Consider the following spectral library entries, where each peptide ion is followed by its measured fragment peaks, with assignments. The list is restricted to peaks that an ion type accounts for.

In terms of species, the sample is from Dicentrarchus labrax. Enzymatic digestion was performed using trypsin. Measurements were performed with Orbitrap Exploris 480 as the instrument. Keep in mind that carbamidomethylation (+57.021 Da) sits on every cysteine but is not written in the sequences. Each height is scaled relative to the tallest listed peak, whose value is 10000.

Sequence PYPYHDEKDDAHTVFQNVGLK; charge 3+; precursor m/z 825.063
pk 129.102 1442 [y1-H2O]
pk 130.086 916 [y1-NH3]
pk 136.076 1443 [Imm-Y]
pk 147.113 1882 [y1]
pk 209.103 673 [internal-AH]
pk 233.128 10000 [a2]
pk 253.093 466 [internal-HD]
pk 260.197 622 [y2]
pk 261.123 4060 [b2]
pk 317.218 1667 [y3]
pk 398.182 862 [internal-PYH]
pk 416.286 619 [y4]
pk 513.210 737 [internal-PYHD]
pk 530.329 695 [y5]
pk 562.814 511 [y10-H2O(2+)]
pk 571.820 820 [y10(2+)]
pk 598.334 748 [y11-H2O(2+)]
pk 607.341 1025 [y11(2+)]
pk 734.809 385 [b12(2+)]
pk 738.359 5259 [y19(3+)]
pk 770.343 386 [internal-PYHDEK]
pk 792.717 970 [y20(3+)]
pk 805.458 2791 [y7]
pk 819.064 375 [precursor-H2O(3+)]
pk 819.393 651 [precursor-NH3(3+)]
pk 850.933 529 [y15(2+)]
pk 904.529 2141 [y8]
pk 908.447 1329 [y16(2+)]
pk 967.973 465 [y17-H2O(2+)]
pk 968.462 829 [y17-NH3(2+)]
pk 976.977 2306 [y17(2+)]
pk 1005.573 3079 [y9]
pk 1029.460 455 [b17(2+)]
pk 1058.511 1000 [y18(2+)]
pk 1098.039 828 [y19-H2O(2+)]
pk 1098.528 1293 [y19-NH3(2+)]
pk 1107.041 4768 [y19(2+)]
pk 1142.636 605 [y10]
pk 1213.674 485 [y11]
pk 1260.519 663 [b10]
Probability correct: 0.99

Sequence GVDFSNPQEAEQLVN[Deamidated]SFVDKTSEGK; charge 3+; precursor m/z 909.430
pk 120.081 4356 [Imm-F]
pk 129.102 9478 [a2]
pk 147.113 2941 [y1]
pk 157.097 2683 [b2]
pk 204.134 1486 [y2]
pk 226.118 2023 [internal-PQ]
pk 235.107 2809 [internal-FS]
pk 263.103 1109 [internal-DF]
pk 272.124 4247 [b3]
pk 355.161 1885 [internal-PQE]
pk 426.200 1213 [internal-PQEA]
pk 521.259 1179 [y5]
pk 649.358 1680 [y6]
pk 764.379 1628 [y7]
pk 863.452 1283 [y8]
pk 941.461 1779 [y17(2+)]
pk 1045.014 1274 [y19-H2O(2+)]
pk 1045.515 1952 [y19-H2O(2+)+i]
pk 1054.020 10000 [y19(2+)]
pk 1097.542 2108 [y10]
pk 1111.035 1234 [y20(2+)]
pk 1212.574 2885 [y11]
pk 1311.644 2567 [y12]
pk 1424.730 1356 [y13]
Probability correct: 0.98

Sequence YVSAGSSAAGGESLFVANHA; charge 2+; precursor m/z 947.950
pk 120.081 3618 [Imm-F]
pk 136.076 8869 [Imm-Y]
pk 216.097 1421 [internal-SAG]
pk 227.114 3605 [y2]
pk 235.144 10000 [a2]
pk 263.139 6222 [b2]
pk 303.128 1067 [internal-SAGS]
pk 332.159 2268 [b3-H2O]
pk 341.155 3045 [y3]
pk 350.173 2674 [b3]
pk 395.166 1142 [y4-NH3]
pk 403.198 1796 [b4-H2O]
pk 412.194 6167 [y4]
pk 511.264 4067 [y5]
pk 658.335 3739 [y6]
pk 771.407 1128 [y7]
pk 858.448 3176 [y8]
pk 1044.518 2575 [y10]
pk 1083.522 1050 [y11-H2O]
pk 1084.519 2029 [y11-NH3]
pk 1101.534 10000 [y11]
pk 1155.550 1289 [y12-NH3]
pk 1172.567 7952 [y12]
pk 1243.603 3713 [y13]
pk 1330.642 3553 [y14]
pk 1417.670 1853 [y15]
pk 1457.678 1024 [y16-NH3]
pk 1474.693 3784 [y16]
pk 1545.736 1111 [y17]
pk 1632.778 2201 [y18]
Probability correct: 0.99

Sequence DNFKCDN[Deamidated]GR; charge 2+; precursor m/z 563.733
pk 120.081 4387 [Imm-F]
pk 158.093 772 [y1-NH3]
pk 175.119 4353 [y1]
pk 202.083 1167 [a2]
pk 212.069 968 [b2-H2O]
pk 213.052 990 [b2-NH3]
pk 230.077 7918 [b2]
pk 232.141 9679 [y2]
pk 276.172 1465 [internal-FK]
pk 347.168 4378 [y3]
pk 375.664 2244 [y6(2+)]
pk 377.147 803 [b3]
pk 449.198 2310 [y7(2+)]
pk 462.199 1994 [y4]
pk 506.222 1426 [y8(2+)]
pk 555.221 1653 [precursor-NH3(2+)]
pk 622.224 10000 [y5]
pk 750.318 4856 [y6]
pk 780.303 805 [b6]
pk 895.340 680 [b7]
pk 897.399 1495 [y7]
Probability correct: 0.99